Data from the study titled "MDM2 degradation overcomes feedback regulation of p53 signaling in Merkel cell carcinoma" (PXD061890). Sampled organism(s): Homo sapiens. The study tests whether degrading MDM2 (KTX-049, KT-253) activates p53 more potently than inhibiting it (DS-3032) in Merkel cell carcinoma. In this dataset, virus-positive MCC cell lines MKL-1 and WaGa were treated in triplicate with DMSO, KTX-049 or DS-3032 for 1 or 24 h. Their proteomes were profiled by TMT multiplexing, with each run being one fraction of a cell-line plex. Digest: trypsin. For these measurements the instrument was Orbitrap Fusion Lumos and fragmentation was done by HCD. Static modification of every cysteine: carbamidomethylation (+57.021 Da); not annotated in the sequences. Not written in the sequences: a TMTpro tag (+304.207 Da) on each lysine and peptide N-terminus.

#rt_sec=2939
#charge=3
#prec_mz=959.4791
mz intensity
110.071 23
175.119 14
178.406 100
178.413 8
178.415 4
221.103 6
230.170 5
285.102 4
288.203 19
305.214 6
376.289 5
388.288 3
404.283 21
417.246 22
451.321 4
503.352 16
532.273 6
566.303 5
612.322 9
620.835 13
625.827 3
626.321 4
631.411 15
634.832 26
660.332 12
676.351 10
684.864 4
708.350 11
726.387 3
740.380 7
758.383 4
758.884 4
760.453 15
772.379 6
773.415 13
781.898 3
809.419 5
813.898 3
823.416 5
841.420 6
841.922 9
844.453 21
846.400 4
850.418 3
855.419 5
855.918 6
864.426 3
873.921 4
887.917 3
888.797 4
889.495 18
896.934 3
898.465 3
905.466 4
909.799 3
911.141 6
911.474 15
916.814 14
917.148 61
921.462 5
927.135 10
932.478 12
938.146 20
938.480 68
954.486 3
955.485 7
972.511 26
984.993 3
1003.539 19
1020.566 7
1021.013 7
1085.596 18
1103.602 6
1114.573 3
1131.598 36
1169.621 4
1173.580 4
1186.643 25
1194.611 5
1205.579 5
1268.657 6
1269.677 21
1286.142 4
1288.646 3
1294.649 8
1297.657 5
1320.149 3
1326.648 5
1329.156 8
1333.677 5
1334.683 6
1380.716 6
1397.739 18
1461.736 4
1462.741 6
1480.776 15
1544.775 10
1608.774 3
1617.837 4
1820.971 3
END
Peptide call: VVQEENQHM(+15.99)QM(+15.99)TIQALQDELR
Conf.: 99%
Modified residues: oxidation on M9 and oxidation on M11
Elemental formula: C113[13C]7H199N33[15N]2O42S2
Calculated monoisotopic mass: 2875.4129 Da
Protein match: ELKS/Rab6-interacting/CAST family member 1 (ERC1, Q8IUD2)
Stretches of unproven order: none
Annotation: 1131.598 [b7] | 634.832 [b8^2] | 972.511 [y8] | 1186.643 [y10] | 110.071 [immonium H] | 417.246 [y3] | 404.283 [b1] | 1269.677 [y11-64] | 844.453 [y7] | 938.146 [precursor-64^3] | 1003.539 [b6] | 288.203 [y2] | 1085.596 [y9] | 889.495 [b5] | 1397.739 [y12-64] | 503.352 [b2] | 760.453 [b4] | 631.411 [b3] | 175.119 [y1] | 773.415 [y6] | 660.332 [y5] | 708.350 [b9^2] | 1544.775 [y13-64] | 955.485 [y8-17] | 772.379 [b10^2] | 532.273 [y4] | 1334.683 [y11 M+1] | 1462.741 [y12 M+1] | 1103.602 [a7] | 1268.657 [b8] | 305.214 [tag ion] | 376.289 [a1] | 1333.677 [y11] | 1461.736 [y12] | 1169.621 [y10-17] | 626.321 [b8-17^2] | 285.102 [internal HM(+15.99)] | 1608.774 [y13] | 625.827 [b8-18^2] | 1114.573 [b7-17]